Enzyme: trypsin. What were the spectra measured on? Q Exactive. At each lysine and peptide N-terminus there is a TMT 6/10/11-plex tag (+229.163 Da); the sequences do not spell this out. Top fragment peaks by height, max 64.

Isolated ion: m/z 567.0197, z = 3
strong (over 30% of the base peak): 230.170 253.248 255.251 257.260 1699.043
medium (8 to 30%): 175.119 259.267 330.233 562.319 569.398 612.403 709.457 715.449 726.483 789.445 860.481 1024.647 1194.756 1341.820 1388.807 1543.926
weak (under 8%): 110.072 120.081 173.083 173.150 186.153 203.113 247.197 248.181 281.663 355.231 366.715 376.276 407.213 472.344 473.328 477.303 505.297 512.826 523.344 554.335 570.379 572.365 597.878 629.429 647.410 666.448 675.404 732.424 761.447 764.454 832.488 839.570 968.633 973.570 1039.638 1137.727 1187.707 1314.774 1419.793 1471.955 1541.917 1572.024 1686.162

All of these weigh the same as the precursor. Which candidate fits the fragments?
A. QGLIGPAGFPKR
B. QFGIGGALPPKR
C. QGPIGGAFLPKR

Selected: B, QFGIGGALPPKR. Count the b and y ions that match: 3 for A, 17 for B and 3 for C.

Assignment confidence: 99%
Matched peaks: [(175.119, "y1"), (629.429, "y3"), (726.483, "y4"), (839.570, "y5"), (1024.647, "y8"), (512.826, "y8^2+"), (1137.727, "y9"), (1194.756, "y10"), (597.878, "y10^2+"), (1341.820, "y11"), (505.297, "b2"), (562.319, "b3"), (675.404, "b4"), (732.424, "b5"), (789.445, "b6"), (860.481, "b7"), (973.570, "b8"), (612.403, "y3-NH3"), (709.457, "y4-NH3"), (355.231, "y4-NH3^2+"), (330.233, "a1"), (477.303, "a2"), (647.410, "a4"), (761.447, "a6"), (832.488, "a7"), (1699.043, "p"), (120.081, "F immonium"), (230.170, "whole tag")]